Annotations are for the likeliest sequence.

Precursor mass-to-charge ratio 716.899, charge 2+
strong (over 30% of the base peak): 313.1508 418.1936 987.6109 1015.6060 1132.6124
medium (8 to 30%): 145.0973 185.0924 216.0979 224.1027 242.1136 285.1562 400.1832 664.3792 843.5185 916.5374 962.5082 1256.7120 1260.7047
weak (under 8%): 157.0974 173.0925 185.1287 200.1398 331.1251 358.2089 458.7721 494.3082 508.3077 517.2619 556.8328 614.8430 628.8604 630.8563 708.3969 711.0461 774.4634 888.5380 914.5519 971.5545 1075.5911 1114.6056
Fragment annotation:
418.1936 → y5
517.2619 → y6
962.5082 → y10
1075.5911 → y11
1132.6124 → y12
1260.7047 → y13
630.8563 → y13^2
173.0925 → b2
358.2089 → b4
774.4634 → b7
916.5374 → b9
458.7721 → b9^2
1015.6060 → b10
508.3077 → b10^2
556.8328 → b11^2
1256.7120 → b13
628.8604 → b13^2
664.3792 → b14^2
216.0979 → y3-H2O
400.1832 → y5-H2O
1114.6056 → y12-H2O
145.0973 → a2
888.5380 → a9
987.6109 → a10
157.0974 → internal PS-CO
185.0924 → internal PS
200.1398 → internal AK
224.1027 → internal PSG-H2O
242.1136 → internal PSG
313.1508 → internal PSGA
Ranked matches: {"TAKGLFRAAVPSGAS": "99%"}
Mods: none
Cleavages seen: 10 of 14
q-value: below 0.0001
Measured neutral mass: 1431.783 Da
Order taken from the database: T1-A2, F6-R7, S12-G13

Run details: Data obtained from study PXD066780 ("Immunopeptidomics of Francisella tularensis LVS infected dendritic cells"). Protease: none. The data come from Q Exactive.